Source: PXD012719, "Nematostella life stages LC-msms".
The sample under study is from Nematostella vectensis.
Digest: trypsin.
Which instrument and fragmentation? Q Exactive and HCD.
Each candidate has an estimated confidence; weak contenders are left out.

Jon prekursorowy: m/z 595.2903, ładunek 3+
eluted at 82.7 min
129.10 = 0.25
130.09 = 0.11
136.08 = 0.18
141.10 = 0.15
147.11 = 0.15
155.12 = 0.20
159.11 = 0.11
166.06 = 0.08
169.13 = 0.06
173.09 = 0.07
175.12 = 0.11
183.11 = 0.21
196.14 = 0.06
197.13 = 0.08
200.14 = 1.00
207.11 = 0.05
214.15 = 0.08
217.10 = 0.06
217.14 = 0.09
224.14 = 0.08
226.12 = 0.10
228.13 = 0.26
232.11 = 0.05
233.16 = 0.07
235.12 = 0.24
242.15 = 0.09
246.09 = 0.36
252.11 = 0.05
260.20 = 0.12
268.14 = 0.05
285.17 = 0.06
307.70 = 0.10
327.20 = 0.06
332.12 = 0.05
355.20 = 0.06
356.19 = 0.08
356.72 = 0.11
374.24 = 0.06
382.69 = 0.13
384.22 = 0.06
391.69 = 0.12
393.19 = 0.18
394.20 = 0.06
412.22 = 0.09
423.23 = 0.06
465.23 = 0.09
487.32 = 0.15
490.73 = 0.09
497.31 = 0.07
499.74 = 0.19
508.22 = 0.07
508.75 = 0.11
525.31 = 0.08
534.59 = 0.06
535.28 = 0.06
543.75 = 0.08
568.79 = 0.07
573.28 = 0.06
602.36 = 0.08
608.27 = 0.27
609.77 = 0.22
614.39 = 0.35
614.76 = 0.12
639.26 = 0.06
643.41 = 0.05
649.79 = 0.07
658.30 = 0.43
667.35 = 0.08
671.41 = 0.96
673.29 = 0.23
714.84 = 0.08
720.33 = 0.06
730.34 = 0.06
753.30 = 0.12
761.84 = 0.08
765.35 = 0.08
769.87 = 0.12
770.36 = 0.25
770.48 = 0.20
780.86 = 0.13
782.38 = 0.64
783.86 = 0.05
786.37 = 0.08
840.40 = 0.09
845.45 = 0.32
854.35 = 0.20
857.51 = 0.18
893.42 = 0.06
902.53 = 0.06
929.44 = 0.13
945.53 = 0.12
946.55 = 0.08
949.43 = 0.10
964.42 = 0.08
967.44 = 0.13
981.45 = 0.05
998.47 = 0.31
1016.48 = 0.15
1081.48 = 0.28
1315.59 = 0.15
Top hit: NIQLPHNLTNMDMSR (very high, 99%)
Modified residues: none
Formula: C73H122N24O24S2
Monoisotopic mass: 1782.8505 Da
Precursor error: -0.8 ppm
Matched intensity: 26%
Source protein: Serine-threonine kinase receptor-associated protein (NEMVEDRAFT_v1g13494, A7SV44)
Residues: 86-100
Species: Nematostella vectensis
Observed mass: 1782.849 Da
Peak assignments: 175.12 [y1], 200.14 [a2], 228.13 [b2], 356.19 [b3], 393.19 [y3], 508.22 [y4], 609.77 [y10^2+], 639.26 [y5], 649.79 [y11-NH3^2+], 658.30 [y11^2+], 714.84 [y12^2+], 753.30 [y6], 769.87 [y13-H2O^2+], 770.36 [y13-NH3^2+], 854.35 [y7], 967.44 [y8], 1081.48 [y9], 1315.59 [y11]